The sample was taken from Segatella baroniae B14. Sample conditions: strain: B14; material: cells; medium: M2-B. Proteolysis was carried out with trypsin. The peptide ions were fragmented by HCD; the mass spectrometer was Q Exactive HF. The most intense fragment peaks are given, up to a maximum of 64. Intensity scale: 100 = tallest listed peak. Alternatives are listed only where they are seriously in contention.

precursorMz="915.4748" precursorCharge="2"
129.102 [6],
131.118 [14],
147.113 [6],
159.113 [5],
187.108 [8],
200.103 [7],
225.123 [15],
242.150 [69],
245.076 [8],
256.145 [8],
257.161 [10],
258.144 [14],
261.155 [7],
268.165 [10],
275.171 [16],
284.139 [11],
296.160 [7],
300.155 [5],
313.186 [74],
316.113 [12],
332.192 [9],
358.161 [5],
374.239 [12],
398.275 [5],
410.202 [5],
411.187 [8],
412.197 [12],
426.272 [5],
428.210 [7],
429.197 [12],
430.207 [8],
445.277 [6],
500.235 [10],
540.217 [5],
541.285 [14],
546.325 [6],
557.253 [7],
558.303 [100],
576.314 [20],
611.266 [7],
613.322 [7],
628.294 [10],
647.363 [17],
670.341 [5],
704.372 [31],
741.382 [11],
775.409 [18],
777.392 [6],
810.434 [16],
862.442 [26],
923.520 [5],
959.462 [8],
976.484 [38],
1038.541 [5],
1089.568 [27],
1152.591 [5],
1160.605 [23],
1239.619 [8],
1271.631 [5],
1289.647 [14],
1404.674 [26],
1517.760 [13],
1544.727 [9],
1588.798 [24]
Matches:
1. IQALDEALNSAGAW[+15.9949]VQK (0.90)
PTMs: oxidation on W14
Elemental formula: C80H128N22O27
Calculated mass: 1828.9319 Da
Intensity explained: 73%
Species: Segatella baroniae
Precursor neutral mass: 1828.935 Da
Assignments:
129.102 [6] y1-H2O,
131.118 [14] n/a,
147.113 [6] y1,
159.113 [5] n/a,
187.108 [8] n/a,
200.103 [7] internal QA,
225.123 [15] b2-NH3,
242.150 [69] b2,
245.076 [8] internal DE,
256.145 [8] n/a,
257.161 [10] y2-H2O,
258.144 [14] y2-NH3,
261.155 [7] n/a,
268.165 [10] n/a,
275.171 [16] y2,
284.139 [11] n/a,
296.160 [7] b3-NH3,
300.155 [5] internal ALD,
313.186 [74] b3,
316.113 [12] internal DEA,
332.192 [9] n/a,
358.161 [5] internal LDE,
374.239 [12] y3,
398.275 [5] a4,
410.202 [5] n/a,
411.187 [8] n/a,
412.197 [12] n/a,
426.272 [5] b4,
428.210 [7] n/a,
429.197 [12] internal ALDE,
430.207 [8] internal W[+15.9949]VQ,
445.277 [6] n/a,
500.235 [10] n/a,
540.217 [5] n/a,
541.285 [14] n/a,
546.325 [6] n/a,
557.253 [7] n/a,
558.303 [100] y4-H2O,
576.314 [20] y4,
611.266 [7] n/a,
613.322 [7] n/a,
628.294 [10] n/a,
647.363 [17] n/a,
670.341 [5] b6,
704.372 [31] y6,
741.382 [11] b7,
775.409 [18] y7,
777.392 [6] n/a,
810.434 [16] n/a,
862.442 [26] y8,
923.520 [5] n/a,
959.462 [8] y9-NH3,
976.484 [38] y9,
1038.541 [5] n/a,
1089.568 [27] y10,
1152.591 [5] n/a,
1160.605 [23] y11,
1239.619 [8] n/a,
1271.631 [5] y12-H2O,
1289.647 [14] y12,
1404.674 [26] y13,
1517.760 [13] y14,
1544.727 [9] n/a,
1588.798 [24] y15